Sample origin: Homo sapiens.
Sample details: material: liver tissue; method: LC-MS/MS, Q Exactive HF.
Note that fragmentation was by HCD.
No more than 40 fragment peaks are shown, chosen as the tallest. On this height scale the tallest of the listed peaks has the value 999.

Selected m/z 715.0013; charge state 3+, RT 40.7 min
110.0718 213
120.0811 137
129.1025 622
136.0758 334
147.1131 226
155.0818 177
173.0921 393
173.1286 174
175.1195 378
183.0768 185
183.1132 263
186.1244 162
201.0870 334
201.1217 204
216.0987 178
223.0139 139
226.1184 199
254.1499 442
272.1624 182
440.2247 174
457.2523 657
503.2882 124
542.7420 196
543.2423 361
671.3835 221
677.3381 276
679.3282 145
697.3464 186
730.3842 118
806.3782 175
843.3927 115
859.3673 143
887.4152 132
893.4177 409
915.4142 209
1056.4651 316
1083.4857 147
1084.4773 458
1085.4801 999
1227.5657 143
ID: EALGSC[Carbamidomethyl]LNNKYSEGYPGQR, 0.99
Calculated monoisotopic mass: 2141.9800 Da
Precursor mass error: +1.0 ppm
Explained intensity: 37%
From protein: Serine hydroxymethyltransferase, cytosolic (SHMT1, P34896)
Position in protein: 63-81
Species: Homo sapiens
Observed mass: 2141.982 Da
Matched peaks:
136.0758: imm(Y)
173.0921: a2+
175.1195: y1+
183.0768: b2-H2O+
201.0870: b2+
440.2247: y4-NH3+
457.2523: y4+
677.3381: y6+
806.3782: y7+
843.3927: y14++
893.4177: y8+
915.4142: y16++
1056.4651: y9+